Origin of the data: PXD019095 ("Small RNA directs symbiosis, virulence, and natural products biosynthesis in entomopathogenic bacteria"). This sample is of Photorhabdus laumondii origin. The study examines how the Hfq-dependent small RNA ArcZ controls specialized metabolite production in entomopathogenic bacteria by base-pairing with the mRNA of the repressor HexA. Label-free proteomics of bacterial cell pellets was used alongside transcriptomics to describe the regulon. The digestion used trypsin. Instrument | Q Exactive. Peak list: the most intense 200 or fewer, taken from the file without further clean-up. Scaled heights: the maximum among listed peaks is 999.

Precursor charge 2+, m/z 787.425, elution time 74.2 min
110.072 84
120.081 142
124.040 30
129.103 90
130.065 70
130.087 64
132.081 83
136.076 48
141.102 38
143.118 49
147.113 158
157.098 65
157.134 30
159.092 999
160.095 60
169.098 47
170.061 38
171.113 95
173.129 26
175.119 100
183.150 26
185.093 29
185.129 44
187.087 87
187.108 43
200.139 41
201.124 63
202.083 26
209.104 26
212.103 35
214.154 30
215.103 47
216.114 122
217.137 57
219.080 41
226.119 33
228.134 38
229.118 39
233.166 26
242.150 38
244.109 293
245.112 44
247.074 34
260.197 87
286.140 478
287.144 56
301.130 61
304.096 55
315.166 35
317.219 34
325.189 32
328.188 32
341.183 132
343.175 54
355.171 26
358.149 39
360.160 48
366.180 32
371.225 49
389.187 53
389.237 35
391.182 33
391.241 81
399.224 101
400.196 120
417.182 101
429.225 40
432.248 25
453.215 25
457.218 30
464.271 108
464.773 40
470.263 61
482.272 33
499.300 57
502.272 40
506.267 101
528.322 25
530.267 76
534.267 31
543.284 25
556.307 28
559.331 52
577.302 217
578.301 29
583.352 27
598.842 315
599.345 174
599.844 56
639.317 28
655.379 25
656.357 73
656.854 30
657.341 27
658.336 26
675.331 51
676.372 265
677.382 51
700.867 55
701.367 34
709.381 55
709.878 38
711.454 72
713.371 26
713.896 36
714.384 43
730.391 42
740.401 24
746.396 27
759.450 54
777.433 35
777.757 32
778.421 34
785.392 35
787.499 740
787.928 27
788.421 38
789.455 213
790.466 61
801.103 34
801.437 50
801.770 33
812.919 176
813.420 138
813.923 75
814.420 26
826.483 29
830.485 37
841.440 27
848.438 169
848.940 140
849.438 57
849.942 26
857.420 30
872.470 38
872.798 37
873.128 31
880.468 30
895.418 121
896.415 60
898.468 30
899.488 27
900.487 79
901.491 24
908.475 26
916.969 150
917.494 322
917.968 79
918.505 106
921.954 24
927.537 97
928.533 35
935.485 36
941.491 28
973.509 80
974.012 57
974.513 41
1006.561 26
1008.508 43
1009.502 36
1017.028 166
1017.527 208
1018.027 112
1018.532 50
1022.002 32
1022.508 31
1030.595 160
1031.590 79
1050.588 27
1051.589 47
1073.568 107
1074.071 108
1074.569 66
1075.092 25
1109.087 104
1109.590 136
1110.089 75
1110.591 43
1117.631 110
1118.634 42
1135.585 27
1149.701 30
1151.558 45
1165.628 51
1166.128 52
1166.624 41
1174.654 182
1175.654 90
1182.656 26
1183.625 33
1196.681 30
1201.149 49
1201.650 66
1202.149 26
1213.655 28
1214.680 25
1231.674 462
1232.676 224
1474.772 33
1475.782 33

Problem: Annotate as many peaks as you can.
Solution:
y1: 147.11
y2: 260.20
y3: 391.24
y4: 506.27
y5: 577.30
y6: 676.37
y7: 789.46
y9: 1030.60
y10: 1117.63
y11: 1174.65
y12: 1231.67
y13^2: 709.38
y14: 1474.77
b2: 157.10
b3: 343.18
b4: 400.20
b5: 457.22
b7: 657.34
b8: 785.39
y1-NH3: 130.09
y8-NH3: 900.49
y12-H2O: 1213.66
y13-NH3^2: 700.87
b9-H2O: 880.47
a2: 129.10
a5: 429.23
p-H2O^2: 778.42
internal VA-CO: 143.12
internal VA: 171.11
internal SL-CO: 173.13
internal SL: 201.12
internal GGS: 202.08
internal LQ-CO: 214.15
internal GW-CO: 216.11
internal DM-CO: 219.08
internal LQ: 242.15
internal GW: 244.11
internal DM: 247.07
internal VAD: 286.14
internal GWG: 301.13
internal GGSL: 315.17
internal GWGG: 358.15
internal DMI: 360.16
internal IVAD: 399.22
internal VADM: 417.18
imm(W): 159.09
imm(W) M+1: 160.10
internal GW M+1: 245.11
internal VAD M+1: 287.14
y5 M+1: 578.30
y6 M+1: 677.38
y13-NH3^2 M+1: 701.37
y13^2 M+1: 709.88
y7 M+1: 790.47
y8-NH3 M+1: 901.49
y9 M+1: 1031.59
y10 M+1: 1118.63
y11 M+1: 1175.65
y12 M+1: 1232.68
y14 M+1: 1475.78

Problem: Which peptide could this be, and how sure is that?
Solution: VGWGGSLQIVADMIK
How sure: 99%

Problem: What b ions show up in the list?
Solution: b2, b3, b4, b5, b7 and b8.

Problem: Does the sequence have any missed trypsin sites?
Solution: No site was missed.

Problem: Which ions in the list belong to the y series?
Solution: y1, y2, y3, y4, y5, y6, y7, y9, y10, y11, y12, y13 and y14.

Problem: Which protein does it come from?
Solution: NADH-quinone oxidoreductase subunit H (nuoH, Q7N2J3), residues 52 to 66.